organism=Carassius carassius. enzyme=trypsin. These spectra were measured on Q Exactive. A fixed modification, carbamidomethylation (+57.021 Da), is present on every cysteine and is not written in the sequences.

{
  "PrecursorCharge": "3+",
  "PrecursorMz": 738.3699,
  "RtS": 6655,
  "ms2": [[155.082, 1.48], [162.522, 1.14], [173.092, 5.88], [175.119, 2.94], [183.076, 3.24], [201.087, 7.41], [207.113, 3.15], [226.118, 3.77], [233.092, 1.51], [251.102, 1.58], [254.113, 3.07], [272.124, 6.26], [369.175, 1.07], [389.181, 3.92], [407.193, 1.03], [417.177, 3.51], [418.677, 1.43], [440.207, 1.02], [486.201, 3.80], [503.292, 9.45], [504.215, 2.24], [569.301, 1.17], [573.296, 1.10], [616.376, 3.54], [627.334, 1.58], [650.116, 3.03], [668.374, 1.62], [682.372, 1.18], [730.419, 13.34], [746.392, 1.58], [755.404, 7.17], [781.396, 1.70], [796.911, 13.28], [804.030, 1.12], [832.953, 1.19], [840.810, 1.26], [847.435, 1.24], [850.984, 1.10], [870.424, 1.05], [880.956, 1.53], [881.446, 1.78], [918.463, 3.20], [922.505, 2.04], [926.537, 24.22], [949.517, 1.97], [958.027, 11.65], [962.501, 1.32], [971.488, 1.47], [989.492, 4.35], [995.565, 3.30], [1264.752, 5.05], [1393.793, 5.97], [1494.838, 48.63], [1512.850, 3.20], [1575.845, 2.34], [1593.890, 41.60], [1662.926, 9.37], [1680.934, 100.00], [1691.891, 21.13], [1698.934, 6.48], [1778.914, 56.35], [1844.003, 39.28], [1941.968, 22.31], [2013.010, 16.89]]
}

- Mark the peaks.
  * 175.119 = y(1)
* 503.292 = y(5)
* 616.376 = y(6)
* 730.419 = y(7)
* 926.537 = y(9)
* 746.392 = y(13)++
* 796.911 = y(14)++
* 1691.891 = y(15)
* 1778.914 = y(16)
* 1941.968 = y(17)
* 971.488 = y(17)++
* 2013.010 = y(18)
* 201.087 = b(2)
* 272.124 = b(3)
* 995.565 = y(10)-H3PO4
* 1264.752 = y(12)-H3PO4
* 1393.793 = y(13)-H3PO4
* 1494.838 = y(14)-H3PO4
* 1593.890 = y(15)-H3PO4
* 1680.934 = y(16)-H3PO4
* 880.956 = y(16)-H2O++
* 881.446 = y(16)-NH3++
* 1844.003 = y(17)-H3PO4
* 922.505 = y(17)-H3PO4++
* 958.027 = y(18)-H3PO4++
* 183.076 = b(2)-H2O
* 254.113 = b(3)-H2O
* 417.177 = b(4)-H2O
* 173.092 = a(2)
* 233.092 = int(YS-H2O)
* 251.102 = int(YS)

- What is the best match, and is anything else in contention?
  1) EAAYSVTERIS(+79.97)PVNLGSLAR (near certain)

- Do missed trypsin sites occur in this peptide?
  1 (after R9).